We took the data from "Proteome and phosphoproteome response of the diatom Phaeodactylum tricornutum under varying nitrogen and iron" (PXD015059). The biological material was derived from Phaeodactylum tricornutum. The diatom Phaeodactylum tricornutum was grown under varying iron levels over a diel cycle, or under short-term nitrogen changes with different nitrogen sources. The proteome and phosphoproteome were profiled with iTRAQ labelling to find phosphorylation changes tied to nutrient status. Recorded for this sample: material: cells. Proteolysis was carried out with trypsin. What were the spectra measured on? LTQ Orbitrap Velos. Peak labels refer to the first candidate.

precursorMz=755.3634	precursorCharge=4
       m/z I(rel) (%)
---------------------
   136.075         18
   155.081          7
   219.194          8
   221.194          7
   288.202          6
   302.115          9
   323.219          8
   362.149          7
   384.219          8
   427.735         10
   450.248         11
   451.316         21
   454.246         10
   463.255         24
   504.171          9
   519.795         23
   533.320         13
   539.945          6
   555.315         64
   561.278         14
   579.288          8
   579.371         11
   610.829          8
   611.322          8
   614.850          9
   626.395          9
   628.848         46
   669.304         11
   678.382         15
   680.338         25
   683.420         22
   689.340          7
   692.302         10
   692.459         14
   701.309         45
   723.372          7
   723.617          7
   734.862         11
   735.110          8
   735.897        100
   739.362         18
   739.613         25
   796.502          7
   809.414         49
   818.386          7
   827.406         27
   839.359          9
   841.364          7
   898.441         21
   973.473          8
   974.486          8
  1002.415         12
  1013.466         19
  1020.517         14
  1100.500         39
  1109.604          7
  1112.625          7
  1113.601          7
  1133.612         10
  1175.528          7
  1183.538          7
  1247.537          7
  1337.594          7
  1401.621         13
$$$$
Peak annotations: 735.897 (b_11++); 555.315 (b_8++); 809.414 (b_12++); 628.848 (b_9++); 701.309 (y_13++); 1100.500 (y_10); 827.406 (y_7); 739.613 (precursor-CH4SO++++ isotope); 680.338 (y_6); 463.255 (b_6++); 519.795 (b_7++); 898.441 (y_8); 1013.466 (y_9); 739.362 (precursor-CH4SO++++); 678.382 (b_10++); 561.278 (y_5-H2O); 533.320 (b_2); 1401.621 (y_13); 669.304 (y_13-CH4SO++); 450.248 (y_4); 454.246 (b_6-H2O++); 427.735 (b_5++); 692.302 (y_13-H2O++); 302.115 (internal-M[+15.9949]PG); 504.171 (internal-PGM[+15.9949]SD); 579.288 (y_5); 384.219 (b_4++); 1247.537 (y_11); 155.081 (internal-PG); 1183.538 (y_11-CH4SO)
Putative IDs:
1. [+304.2054]-EVPHSAIAFVDM[+15.9949]PGM[+15.9949]SDAFTEGAFR | secure
Modified residues: an iTRAQ 8-plex tag on the N-terminus, oxidation on M12 and oxidation on M15 | Chemical formula: C126[13C]7H200N33[15N]O42S2 | Calculated mass: 3017.4206 Da | Bonds covered: 18 of 24 | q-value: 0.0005 | Source protein: SET domain-containing protein (PHATRDRAFT_42590, B7FNU8) | Protein positions: 592-616 | Protein's organism: Phaeodactylum tricornutum | Precursor neutral mass: 3017.424 Da